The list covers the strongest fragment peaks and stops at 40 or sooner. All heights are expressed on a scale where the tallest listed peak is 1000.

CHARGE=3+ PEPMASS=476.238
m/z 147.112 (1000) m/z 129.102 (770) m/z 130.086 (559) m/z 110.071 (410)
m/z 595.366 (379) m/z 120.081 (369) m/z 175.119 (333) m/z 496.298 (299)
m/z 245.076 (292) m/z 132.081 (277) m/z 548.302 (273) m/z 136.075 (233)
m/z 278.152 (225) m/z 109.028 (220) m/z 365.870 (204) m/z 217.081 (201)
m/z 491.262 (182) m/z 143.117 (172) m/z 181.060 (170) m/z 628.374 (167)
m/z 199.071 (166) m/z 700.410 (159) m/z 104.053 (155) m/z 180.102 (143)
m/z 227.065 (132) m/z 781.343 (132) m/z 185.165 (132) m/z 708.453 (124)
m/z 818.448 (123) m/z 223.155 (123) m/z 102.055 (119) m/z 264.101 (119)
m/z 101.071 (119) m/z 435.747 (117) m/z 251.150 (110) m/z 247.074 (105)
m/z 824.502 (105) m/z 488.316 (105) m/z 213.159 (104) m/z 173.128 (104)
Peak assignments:
| m/z | ion |
|---|---|
| 147.112 | y1 |
| 129.102 | y1-H2O |
| 130.086 | y1-NH3 |
| 110.071 | Imm-H |
| 245.076 | b2 |
| 548.302 | y9++ |
| 278.152 | y2 |
| 365.870 | y9+++ |
| 217.081 | a2 |
| 491.262 | y8-NH3++ |
| 104.053 | Imm-M |
| 227.065 | b2-H2O |
| 102.055 | a1 |
| 101.071 | Imm-Q |
| 435.747 | y7++ |
Match: EDSPQSH[+57.0215]VLVMK
Estimated probability: 35%
Alternatives: none

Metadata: The sample under study is from Mus musculus. Sample conditions: genotype: wild type. The proteins were cleaved with trypsin. Acquisition: HCD on Q Exactive Plus.